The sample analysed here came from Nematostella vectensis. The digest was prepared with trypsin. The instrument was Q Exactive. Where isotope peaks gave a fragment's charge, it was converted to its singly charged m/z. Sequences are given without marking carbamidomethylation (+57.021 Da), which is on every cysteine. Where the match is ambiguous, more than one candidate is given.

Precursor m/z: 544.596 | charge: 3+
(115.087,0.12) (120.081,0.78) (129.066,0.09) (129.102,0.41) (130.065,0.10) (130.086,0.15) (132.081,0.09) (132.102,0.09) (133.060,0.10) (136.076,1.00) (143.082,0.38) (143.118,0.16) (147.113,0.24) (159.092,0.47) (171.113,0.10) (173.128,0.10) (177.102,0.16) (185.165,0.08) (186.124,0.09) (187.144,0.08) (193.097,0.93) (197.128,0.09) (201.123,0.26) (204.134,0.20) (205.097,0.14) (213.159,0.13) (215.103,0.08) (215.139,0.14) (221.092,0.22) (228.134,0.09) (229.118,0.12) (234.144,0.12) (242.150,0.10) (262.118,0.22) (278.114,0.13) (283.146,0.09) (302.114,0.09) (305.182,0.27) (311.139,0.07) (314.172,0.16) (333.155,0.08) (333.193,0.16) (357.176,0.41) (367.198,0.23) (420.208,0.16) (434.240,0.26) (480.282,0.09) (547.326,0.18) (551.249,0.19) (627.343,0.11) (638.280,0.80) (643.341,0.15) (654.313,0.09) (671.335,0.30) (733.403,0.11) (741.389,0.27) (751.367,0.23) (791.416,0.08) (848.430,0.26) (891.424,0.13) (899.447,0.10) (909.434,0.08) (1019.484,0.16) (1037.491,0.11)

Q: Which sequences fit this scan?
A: GYGFGLGAGTLSMDTGK [high]

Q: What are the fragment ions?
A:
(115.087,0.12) [unassigned] (120.081,0.78) [imm. F] (129.066,0.09) [int. GA] (129.102,0.41) [y1-H2O] (130.065,0.10) [unassigned] (130.086,0.15) [y1-NH3] (132.081,0.09) [unassigned] (132.102,0.09) [unassigned] (133.060,0.10) [unassigned] (136.076,1.00) [imm. Y] (143.082,0.38) [unassigned] (143.118,0.16) [int. GL-CO] (147.113,0.24) [y1] (159.092,0.47) [unassigned] (171.113,0.10) [int. GL] (173.128,0.10) [int. LS-CO] (177.102,0.16) [int. GF-CO] (185.165,0.08) [unassigned] (186.124,0.09) [y2-H2O] (187.144,0.08) [int. TL-CO] (193.097,0.93) [a2] (197.128,0.09) [int. TL-H2O] (201.123,0.26) [int. LS] (204.134,0.20) [y2] (205.097,0.14) [int. GF] (213.159,0.13) [unassigned] (215.103,0.08) [unassigned] (215.139,0.14) [int. TL] (221.092,0.22) [b2] (228.134,0.09) [int. GLG] (229.118,0.12) [unassigned] (234.144,0.12) [unassigned] (242.150,0.10) [int. LGA] (262.118,0.22) [int. GFG] (278.114,0.13) [b3] (283.146,0.09) [unassigned] (302.114,0.09) [unassigned] (305.182,0.27) [y3] (311.139,0.07) [unassigned] (314.172,0.16) [unassigned] (333.155,0.08) [unassigned] (333.193,0.16) [unassigned] (357.176,0.41) [unassigned] (367.198,0.23) [unassigned] (420.208,0.16) [y4] (434.240,0.26) [unassigned] (480.282,0.09) [unassigned] (547.326,0.18) [unassigned] (551.249,0.19) [y5] (627.343,0.11) [unassigned] (638.280,0.80) [y6] (643.341,0.15) [unassigned] (654.313,0.09) [unassigned] (671.335,0.30) [unassigned] (733.403,0.11) [unassigned] (741.389,0.27) [unassigned] (751.367,0.23) [y7] (791.416,0.08) [unassigned] (848.430,0.26) [unassigned] (891.424,0.13) [y9-H2O] (899.447,0.10) [unassigned] (909.434,0.08) [y9] (1019.484,0.16) [y11-H2O] (1037.491,0.11) [y11]

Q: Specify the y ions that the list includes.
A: y1, y2, y3, y4, y5, y6, y7, y9 and y11.

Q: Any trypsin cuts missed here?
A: It has none.